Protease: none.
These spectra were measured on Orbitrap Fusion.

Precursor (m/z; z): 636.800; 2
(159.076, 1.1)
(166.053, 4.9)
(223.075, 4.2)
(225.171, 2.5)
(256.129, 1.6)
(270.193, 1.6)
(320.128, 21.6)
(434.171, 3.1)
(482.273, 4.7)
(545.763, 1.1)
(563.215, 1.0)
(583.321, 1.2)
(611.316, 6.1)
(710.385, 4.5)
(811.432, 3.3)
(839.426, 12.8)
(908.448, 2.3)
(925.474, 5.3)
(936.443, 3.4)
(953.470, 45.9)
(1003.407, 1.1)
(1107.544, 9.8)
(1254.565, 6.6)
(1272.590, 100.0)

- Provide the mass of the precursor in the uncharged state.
  1271.585 Da. Working: subtract the proton mass 1.00728 from the m/z, then multiply by 2.

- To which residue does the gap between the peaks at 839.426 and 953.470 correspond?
  gap=114.044; residue=asparagine (N); residue mass=114.043

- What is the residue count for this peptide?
  11 residues.

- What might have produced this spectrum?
  - RLPDEVENPGM(+15.99)	secure, 99%

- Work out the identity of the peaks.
  - y1, 166.05
- y2, 223.08
- y3, 320.13
- y4, 434.17
- y5, 563.22
- y9, 1003.41
- b2, 270.19
- b4, 482.27
- b5, 611.32
- b6, 710.39
- b7, 839.43
- b8, 953.47
- b10, 1107.54
- y2-CH4SO, 159.08
- y3-CH4SO, 256.13
- b8-NH3, 936.44
- b10-NH3++, 545.76
- a5, 583.32
- a7, 811.43
- a8, 925.47
- parent, 1272.59